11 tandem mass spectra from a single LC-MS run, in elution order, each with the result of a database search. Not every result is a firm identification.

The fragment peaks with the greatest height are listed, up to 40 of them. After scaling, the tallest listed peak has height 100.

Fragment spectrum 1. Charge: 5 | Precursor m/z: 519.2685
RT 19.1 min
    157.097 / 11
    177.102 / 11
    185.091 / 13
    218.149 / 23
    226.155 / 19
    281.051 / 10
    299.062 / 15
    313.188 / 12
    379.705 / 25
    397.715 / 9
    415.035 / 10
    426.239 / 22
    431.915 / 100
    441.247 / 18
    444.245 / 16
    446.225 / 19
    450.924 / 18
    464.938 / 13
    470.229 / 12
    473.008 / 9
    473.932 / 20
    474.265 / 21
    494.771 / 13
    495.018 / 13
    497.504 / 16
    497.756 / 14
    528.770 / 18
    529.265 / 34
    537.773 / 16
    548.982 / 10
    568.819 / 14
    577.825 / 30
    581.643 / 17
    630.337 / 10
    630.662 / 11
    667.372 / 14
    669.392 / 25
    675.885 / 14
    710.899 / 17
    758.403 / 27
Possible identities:
1) KKEQKPFTPAS(+79.97)PVQSTPSKPSDK 0.25
2) KKEQKPFT(+79.97)PASPVQSTPSKPSDK 0.15
3) KKEQKPFTPASPVQST(+79.97)PSKPSDK 0.10
4) KKEQKPFTPASPVQS(+79.97)TPSKPSDK 0.05
5) something else 0.45
Localization is not certain.
Measured neutral mass: 2591.306 Da
Assigned peaks (first sequence):
- 313.188: b5-NH3++
- 379.705: y7++
- 446.225: y4+
- 528.770: y10-H2O++
- 529.265: y10-NH3++
- 537.773: y10++
- 710.899: b13-H3PO4++
- 758.403: y7+

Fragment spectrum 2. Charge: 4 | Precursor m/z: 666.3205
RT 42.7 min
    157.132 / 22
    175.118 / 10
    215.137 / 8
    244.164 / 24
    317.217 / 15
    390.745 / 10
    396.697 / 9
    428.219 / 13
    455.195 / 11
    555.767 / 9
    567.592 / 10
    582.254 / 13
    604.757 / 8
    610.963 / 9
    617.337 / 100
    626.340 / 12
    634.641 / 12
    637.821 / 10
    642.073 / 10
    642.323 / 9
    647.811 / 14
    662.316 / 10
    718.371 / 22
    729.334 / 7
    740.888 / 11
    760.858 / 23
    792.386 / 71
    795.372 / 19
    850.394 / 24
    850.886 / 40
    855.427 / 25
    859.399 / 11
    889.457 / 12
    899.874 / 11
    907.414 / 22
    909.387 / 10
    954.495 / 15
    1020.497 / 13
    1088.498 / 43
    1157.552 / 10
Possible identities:
1) KS(+79.97)SSSVHLM(+15.99)EPQTTVVHNATDGIK 0.20
2) KSSSS(+79.97)VHLM(+15.99)EPQTTVVHNATDGIK 0.15
3) KSSS(+79.97)SVHLM(+15.99)EPQTTVVHNATDGIK 0.15
4) KSS(+79.97)SSVHLM(+15.99)EPQTTVVHNATDGIK 0.10
5) something else 0.40
Localization is not certain.
Measured neutral mass: 2661.253 Da
Assigned peaks (first sequence):
- 317.217: y3+
- 428.219: y8++
- 718.371: y7+
- 740.888: y14++
- 855.427: y8+
- 954.495: y9+

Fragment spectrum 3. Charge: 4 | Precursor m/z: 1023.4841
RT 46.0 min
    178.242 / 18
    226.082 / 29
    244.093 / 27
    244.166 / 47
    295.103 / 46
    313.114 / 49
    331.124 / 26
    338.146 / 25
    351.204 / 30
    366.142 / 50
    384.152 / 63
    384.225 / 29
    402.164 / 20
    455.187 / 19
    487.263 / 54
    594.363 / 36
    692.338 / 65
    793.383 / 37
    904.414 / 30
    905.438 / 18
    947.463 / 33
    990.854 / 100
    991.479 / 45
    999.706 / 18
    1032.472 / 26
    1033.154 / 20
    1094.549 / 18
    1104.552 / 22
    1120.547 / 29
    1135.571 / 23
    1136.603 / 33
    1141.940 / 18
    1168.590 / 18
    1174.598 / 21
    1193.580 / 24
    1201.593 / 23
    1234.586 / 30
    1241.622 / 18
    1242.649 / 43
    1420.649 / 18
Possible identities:
1) ENSAAPSPGRPQSAS(+79.97)PAKEEQKSETLVNAQQTPLGT(+79.97)PK 0.20
2) ENSAAPS(+79.97)PGRPQSASPAKEEQKSETLVNAQQTPLGT(+79.97)PK 0.20
3) ENSAAPSPGRPQSASPAKEEQKS(+79.97)ETLVNAQQTPLGT(+79.97)PK 0.10
4) ENSAAPSPGRPQSASPAKEEQKSET(+79.97)LVNAQQTPLGT(+79.97)PK 0.05
5) something else 0.45
Localization is not certain.
Measured neutral mass: 4089.907 Da
Assigned peaks (first sequence):
- 226.082: b2-H2O+
- 244.093: b2+
- 244.166: y2+
- 313.114: b3-H2O+
- 331.124: b3+
- 384.152: b4-H2O+
- 384.225: y4-H3PO4+
- 402.164: b4+
- 455.187: b5-H2O+
- 594.363: y6-H3PO4+
- 692.338: y6+
- 793.383: y7+
- 904.414: y8-NH3+
- 1032.472: y9-NH3+
- 1120.547: y10+
- 1136.603: y11-H3PO4+
- 1234.586: y11+
- 1420.649: b27-NH3++

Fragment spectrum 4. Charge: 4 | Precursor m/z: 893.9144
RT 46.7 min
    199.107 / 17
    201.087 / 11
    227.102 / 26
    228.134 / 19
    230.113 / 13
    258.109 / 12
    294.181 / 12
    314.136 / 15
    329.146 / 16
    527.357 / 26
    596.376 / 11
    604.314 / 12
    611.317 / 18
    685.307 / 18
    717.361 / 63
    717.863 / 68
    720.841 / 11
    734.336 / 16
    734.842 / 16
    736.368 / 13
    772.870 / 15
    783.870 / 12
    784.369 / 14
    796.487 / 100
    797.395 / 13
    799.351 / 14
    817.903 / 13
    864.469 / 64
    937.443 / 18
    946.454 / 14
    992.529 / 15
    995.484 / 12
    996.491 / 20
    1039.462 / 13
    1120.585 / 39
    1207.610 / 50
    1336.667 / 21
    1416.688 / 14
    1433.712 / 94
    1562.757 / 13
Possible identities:
1) QDSNRS(+79.97)EKETTQVVQEAEPESGAQPRPGYFK 0.30
2) QDS(+79.97)NRSEKETTQVVQEAEPESGAQPRPGYFK 0.25
3) QDSNRSEKETT(+79.97)QVVQEAEPESGAQPRPGYFK 0.20
4) QDSNRSEKET(+79.97)TQVVQEAEPESGAQPRPGYFK 0.15
Localization is not certain.
Protein match: Protein PRRC2C (Prrc2c, Q3TLH4)
Residues: 608-638
Species: Mus musculus
Measured neutral mass: 3571.628 Da
Assigned peaks (first sequence):
- 199.107: internal-EP-CO
- 201.087: internal-EA
- 227.102: internal-EP
- 228.134: internal-QV
- 230.113: internal-TQ
- 258.109: internal-QE
- 294.181: y2+
- 314.136: internal-PES
- 329.146: internal-QEA
- 604.314: y11++
- 611.317: y5+
- 717.361: y13++
- 717.863: y13++ M+1
- 772.870: y14-H2O++
- 864.469: y7+
- 937.443: y17-NH3++
- 992.529: y8+
- 995.484: y18++
- 1039.462: b28+++
- 1120.585: y10+
- 1207.610: y11+
- 1336.667: y12+
- 1416.688: y13-NH3+
- 1433.712: y13+
- 1562.757: y14+

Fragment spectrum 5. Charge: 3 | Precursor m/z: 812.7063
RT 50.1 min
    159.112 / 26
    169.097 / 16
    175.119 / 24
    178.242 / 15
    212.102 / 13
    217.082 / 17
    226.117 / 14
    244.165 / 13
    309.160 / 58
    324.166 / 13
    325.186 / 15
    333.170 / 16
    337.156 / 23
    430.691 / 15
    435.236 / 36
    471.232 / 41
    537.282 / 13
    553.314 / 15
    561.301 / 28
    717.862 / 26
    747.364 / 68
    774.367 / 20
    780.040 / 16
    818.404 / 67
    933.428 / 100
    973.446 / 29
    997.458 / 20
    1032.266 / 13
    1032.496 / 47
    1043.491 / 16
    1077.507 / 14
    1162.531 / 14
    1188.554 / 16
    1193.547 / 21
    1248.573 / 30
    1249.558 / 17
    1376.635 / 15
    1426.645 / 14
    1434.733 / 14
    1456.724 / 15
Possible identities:
1) SARSS(+79.97)PPPLSGASEVDAGELGSER 0.75
2) SARS(+79.97)SPPPLSGASEVDAGELGSER 0.15
3) S(+79.97)ARSSPPPLSGASEVDAGELGSER 0.05
Localization is not certain.
Protein match: Protein C-mannosyl-transferase DPY19L1 (Dpy19l1, A6X919)
Residues: 19-42
Species: Mus musculus
Measured neutral mass: 2435.097 Da
Assigned peaks (first sequence):
- 175.119: y1+
- 217.082: internal-SE
- 333.170: b7-H3PO4++
- 337.156: y6-NH3++
- 430.691: b8++
- 471.232: b5-H3PO4+
- 561.301: y5+
- 747.364: y7+
- 780.040: parent-H3PO4+++
- 818.404: y8+
- 933.428: y9+
- 973.446: b9+
- 1032.496: y10+
- 1188.554: b12+
- 1248.573: y12+
- 1376.635: y14+

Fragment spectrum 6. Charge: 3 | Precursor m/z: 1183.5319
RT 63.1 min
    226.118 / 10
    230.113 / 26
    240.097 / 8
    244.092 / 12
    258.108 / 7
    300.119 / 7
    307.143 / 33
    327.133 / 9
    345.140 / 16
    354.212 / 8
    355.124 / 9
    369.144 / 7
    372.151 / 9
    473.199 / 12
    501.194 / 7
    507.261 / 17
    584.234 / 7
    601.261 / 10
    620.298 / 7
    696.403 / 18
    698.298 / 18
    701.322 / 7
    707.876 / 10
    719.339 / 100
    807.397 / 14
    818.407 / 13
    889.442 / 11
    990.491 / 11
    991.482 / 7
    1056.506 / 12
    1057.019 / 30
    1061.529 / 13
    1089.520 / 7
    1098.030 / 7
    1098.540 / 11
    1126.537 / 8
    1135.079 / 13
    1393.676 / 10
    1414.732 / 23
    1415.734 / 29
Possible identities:
1) TQDQQEYYVTT(+79.97)PGAEVEDPQKATAVPDSLC(+57.02)K 0.75
2) TQDQQEY(+79.97)YVTTPGAEVEDPQKATAVPDSLC(+57.02)K 0.05
3) TQDQQEYY(+79.97)VTTPGAEVEDPQKATAVPDSLC(+57.02)K 0.05
4) something else 0.15
Localization is not certain.
Protein match: Ankyrin-2 (Ank2, Q8C8R3)
Residues: 3708-3738
Species: Mus musculus
Measured neutral mass: 3547.574 Da
Assigned peaks (first sequence):
- 226.118: internal-PQ
- 230.113: b2+
- 240.097: internal-QE-H2O
- 244.092: internal-QD
- 258.108: internal-QE
- 300.119: internal-PDS
- 307.143: y2+
- 327.133: b3-H2O+
- 345.140: b3+
- 354.212: internal-PQK
- 372.151: internal-QDQ
- 473.199: b4+
- 501.194: internal-DQQE
- 507.261: y4+
- 584.234: b5-NH3+
- 601.261: b5+
- 701.322: y6-H2O+
- 707.876: y13++
- 719.339: y6+
- 818.407: y7+
- 889.442: y8+
- 990.491: y9+
- 1061.529: y10+
- 1098.030: y21-H3PO4++
- 1098.540: y21-H3PO4++ M+1
- 1414.732: y13+
- 1415.734: y13+ M+1

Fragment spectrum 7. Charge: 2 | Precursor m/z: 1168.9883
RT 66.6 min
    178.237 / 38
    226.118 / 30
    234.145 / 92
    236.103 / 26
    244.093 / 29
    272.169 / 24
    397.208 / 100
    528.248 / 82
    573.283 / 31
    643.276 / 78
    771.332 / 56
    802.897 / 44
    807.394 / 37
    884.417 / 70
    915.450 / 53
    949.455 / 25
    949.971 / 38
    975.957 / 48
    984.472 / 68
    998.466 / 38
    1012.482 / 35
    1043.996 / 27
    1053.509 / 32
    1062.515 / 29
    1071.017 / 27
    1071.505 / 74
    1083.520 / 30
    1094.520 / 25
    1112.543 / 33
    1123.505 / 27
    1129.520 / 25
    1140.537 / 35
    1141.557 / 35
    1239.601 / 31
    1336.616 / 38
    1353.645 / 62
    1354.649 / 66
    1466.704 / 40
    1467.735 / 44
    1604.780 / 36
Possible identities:
1) SSS(+79.97)S(+79.97)PQHLNVQQLQDMYSK 0.45
2) S(+79.97)SSS(+79.97)PQHLNVQQLQDMYSK 0.45
3) SS(+79.97)SS(+79.97)PQHLNVQQLQDMYSK 0.05
Localization is not certain.
Protein match: Potassium voltage-gated channel subfamily B member 1 (Kcnb1, Q03717)
Residues: 517-535
Species: Mus musculus
Measured neutral mass: 2335.962 Da
Assigned peaks (first sequence):
- 226.118: internal-PQ
- 234.145: y2+
- 244.093: b3-H3PO4+
- 397.208: y3+
- 528.248: y4+
- 643.276: y5+
- 771.332: y6+
- 884.417: y7+
- 949.455: y16-H3PO4++
- 1012.482: y8+
- 1123.505: y9-NH3+
- 1140.537: y9+
- 1239.601: y10+
- 1336.616: y11-NH3+
- 1353.645: y11+
- 1354.649: y11+ M+1

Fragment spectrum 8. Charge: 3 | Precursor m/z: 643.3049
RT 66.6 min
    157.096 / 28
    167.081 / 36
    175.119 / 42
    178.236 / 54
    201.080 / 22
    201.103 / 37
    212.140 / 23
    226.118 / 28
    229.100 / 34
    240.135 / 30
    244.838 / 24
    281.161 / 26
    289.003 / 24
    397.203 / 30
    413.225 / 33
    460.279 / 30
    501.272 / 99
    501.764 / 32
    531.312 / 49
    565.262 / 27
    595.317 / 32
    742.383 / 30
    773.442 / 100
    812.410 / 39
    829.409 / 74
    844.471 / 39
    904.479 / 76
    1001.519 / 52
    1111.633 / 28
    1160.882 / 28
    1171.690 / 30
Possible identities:
1) GS(+79.97)LGKDTTSPMELAALEK 0.40
2) GSLGKDTTS(+79.97)PMELAALEK 0.25
3) GSLGKDT(+79.97)TSPMELAALEK 0.20
4) GSLGKDTT(+79.97)SPMELAALEK 0.05
Localization is not certain.
Protein match: Phosphofurin acidic cluster sorting protein 1 (Pacs1, Q8K212)
Residues: 420-437
Species: Mus musculus
Measured neutral mass: 1926.893 Da
Assigned peaks (first sequence):
- 229.100: internal-PM
- 240.135: b3-H3PO4+
- 460.279: y4+
- 501.272: y9++
- 531.312: y5+
- 595.317: y11++
- 742.383: b8-H3PO4+
- 773.442: y7+
- 829.409: b9-H3PO4+
- 904.479: y8+
- 1001.519: y9+

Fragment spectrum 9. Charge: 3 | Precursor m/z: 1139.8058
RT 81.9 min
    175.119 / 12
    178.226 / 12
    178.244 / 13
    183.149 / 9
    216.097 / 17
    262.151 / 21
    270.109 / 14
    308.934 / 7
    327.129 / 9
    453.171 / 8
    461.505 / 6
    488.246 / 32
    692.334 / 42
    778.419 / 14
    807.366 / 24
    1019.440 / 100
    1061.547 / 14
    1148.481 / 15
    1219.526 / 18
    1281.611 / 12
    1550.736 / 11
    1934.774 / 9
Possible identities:
1) SQLQALHIGMDSSS(+79.97)IGS(+79.97)GPGDAEPDDGFPESR 0.20
2) SQLQALHIGMDSS(+79.97)SIGS(+79.97)GPGDAEPDDGFPESR 0.20
3) SQLQALHIGMDSS(+79.97)S(+79.97)IGSGPGDAEPDDGFPESR 0.20
4) SQLQALHIGMDS(+79.97)SSIGS(+79.97)GPGDAEPDDGFPESR 0.10
5) something else 0.30
Localization is not certain.
Measured neutral mass: 3416.396 Da
Assigned peaks (first sequence):
- 175.119: y1+
- 216.097: b2+
- 262.151: y2+
- 270.109: internal-PGD
- 327.129: internal-GPGD
- 488.246: y4+
- 692.334: y6+
- 778.419: b7+
- 807.366: y7+
- 1019.440: y9+
- 1061.547: b10-H2O+
- 1148.481: y10+
- 1219.526: y11+
- 1281.611: b12+

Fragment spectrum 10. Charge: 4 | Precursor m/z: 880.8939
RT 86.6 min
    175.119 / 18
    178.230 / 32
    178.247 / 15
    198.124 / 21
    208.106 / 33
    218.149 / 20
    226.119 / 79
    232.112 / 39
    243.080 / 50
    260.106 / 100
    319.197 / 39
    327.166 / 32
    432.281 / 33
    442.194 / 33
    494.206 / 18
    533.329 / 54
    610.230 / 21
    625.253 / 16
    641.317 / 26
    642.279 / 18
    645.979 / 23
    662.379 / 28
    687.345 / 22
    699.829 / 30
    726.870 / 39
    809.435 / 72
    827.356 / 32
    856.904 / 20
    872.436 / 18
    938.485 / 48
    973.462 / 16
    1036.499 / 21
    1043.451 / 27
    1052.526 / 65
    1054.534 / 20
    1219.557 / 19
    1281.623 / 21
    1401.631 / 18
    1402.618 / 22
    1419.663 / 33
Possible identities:
1) VC(+57.02)PQTDAENATDNKLISESS(+79.97)PMNEFETLTAK 0.40
2) VC(+57.02)PQTDAENATDNKLISES(+79.97)SPMNEFETLTAK 0.20
3) VC(+57.02)PQTDAENATDNKLIS(+79.97)ESSPMNEFETLTAK 0.10
4) VC(+57.02)PQT(+79.97)DAENATDNKLISESSPMNEFETLTAK 0.10
5) something else 0.20
Localization is not certain.
Measured neutral mass: 3519.546 Da
Assigned peaks (first sequence):
- 198.124: internal-PQ-CO
- 218.149: y2+
- 226.119: internal-PQ
- 232.112: a2+
- 260.106: b2+
- 319.197: y3+
- 327.166: internal-PQT
- 432.281: y4+
- 442.194: internal-PQTD
- 533.329: y5+
- 809.435: y7+
- 938.485: y8+
- 1052.526: y9+
- 1401.631: y25-H2O++

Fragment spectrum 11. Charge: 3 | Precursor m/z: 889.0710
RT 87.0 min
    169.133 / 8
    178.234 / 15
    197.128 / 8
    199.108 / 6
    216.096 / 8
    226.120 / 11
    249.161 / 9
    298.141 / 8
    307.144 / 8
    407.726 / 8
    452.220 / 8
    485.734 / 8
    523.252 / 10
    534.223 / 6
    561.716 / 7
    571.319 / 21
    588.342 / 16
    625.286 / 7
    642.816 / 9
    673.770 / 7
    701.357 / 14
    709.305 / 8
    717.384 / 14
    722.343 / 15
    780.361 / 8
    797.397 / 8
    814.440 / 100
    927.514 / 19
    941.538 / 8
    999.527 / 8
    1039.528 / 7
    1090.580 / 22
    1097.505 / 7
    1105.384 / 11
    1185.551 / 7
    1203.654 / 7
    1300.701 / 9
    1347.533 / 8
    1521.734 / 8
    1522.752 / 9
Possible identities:
1) QNS(+79.97)ATERADS(+79.97)IEIYIPEAQTRL 0.60
2) QNSAT(+79.97)ERADS(+79.97)IEIYIPEAQTRL 0.15
3) QNS(+79.97)AT(+79.97)ERADSIEIYIPEAQTRL 0.15
Localization is not certain.
Protein match: Disks large-associated protein 2 (Dlgap2, Q8BJ42)
Residues: 1038-1059
Species: Mus musculus
Measured neutral mass: 2664.191 Da
Assigned peaks (first sequence):
- 407.726: y7++
- 561.716: b10-H3PO4++
- 571.319: y5-NH3+
- 588.342: y5+
- 717.384: y6+
- 797.397: y7-NH3+
- 814.440: y7+
- 927.514: y8+
- 1090.580: y9+
- 1203.654: y10+

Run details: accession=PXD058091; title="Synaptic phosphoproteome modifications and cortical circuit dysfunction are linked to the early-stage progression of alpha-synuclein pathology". Species of origin: Mus musculus. Mice were injected in the cortex or striatum with mouse alpha-synuclein preformed fibrils (PFFs) or monomeric alpha-synuclein as control to model early synucleinopathy. Phosphoproteomics of sensorimotor cortex homogenates 3 months post-injection compares PFF- versus monomer-injected animals for each injection site. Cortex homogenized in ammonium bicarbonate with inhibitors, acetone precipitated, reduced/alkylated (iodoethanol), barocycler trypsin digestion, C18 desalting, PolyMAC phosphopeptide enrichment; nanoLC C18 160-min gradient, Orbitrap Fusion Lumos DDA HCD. Experimental condition: strain: C57; material: sensorimotor cortex homogenate; treatment: alpha-synuclein preformed fibrils; time: 3 months post-injection; extract: phosphopeptide enrichment (PolyMAC). Protein cleavage by trypsin. MS2 spectra: HCD, acquired on Orbitrap Fusion Lumos.